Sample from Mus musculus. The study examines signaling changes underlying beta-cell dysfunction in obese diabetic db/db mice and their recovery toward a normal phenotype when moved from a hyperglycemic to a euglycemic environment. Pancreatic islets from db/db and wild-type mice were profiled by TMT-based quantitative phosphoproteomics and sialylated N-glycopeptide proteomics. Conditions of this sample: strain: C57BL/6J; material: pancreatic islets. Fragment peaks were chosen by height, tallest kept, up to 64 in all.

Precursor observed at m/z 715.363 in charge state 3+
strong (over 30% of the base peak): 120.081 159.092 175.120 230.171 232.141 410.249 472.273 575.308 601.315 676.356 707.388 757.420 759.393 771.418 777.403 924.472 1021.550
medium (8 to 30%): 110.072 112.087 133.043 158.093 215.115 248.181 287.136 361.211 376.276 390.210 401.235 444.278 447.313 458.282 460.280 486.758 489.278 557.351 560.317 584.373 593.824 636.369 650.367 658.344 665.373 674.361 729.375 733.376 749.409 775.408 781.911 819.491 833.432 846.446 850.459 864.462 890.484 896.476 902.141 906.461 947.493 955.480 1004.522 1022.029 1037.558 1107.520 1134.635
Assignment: (tmt)-MVN(deam)TTFIC(cam)TATNAVGTGR (very strong)
Modifications: a TMT 6/10/11-plex tag on the N-terminus, deamidation on N3 and carbamidomethylation on C8
Theoretical neutral mass: 2143.0605 Da
Matched intensity: 54%
Bond coverage: 16 of 17
Neutral mass: 2143.067 Da
Order not shown by the fragments: G15-T16
Peak assignments:
112.087 imm(R-NH3)
120.081 imm(F)
133.043 imm(C(cam))
158.093 y1-NH3
175.120 y1
215.115 y2-NH3
230.171 intact tag
232.141 y2
287.136 int(ATN)
361.211 b1
390.210 y4
460.280 b2
489.278 y5
560.317 y6
575.308 b3
658.344 b4-H2O
674.361 y7
676.356 b4
749.409 a5
759.393 b5-H2O
775.408 y8
777.403 b5
846.446 y9
896.476 a6
906.461 b6-H2O
924.472 b6
947.493 y10
1037.558 b7
1107.520 y11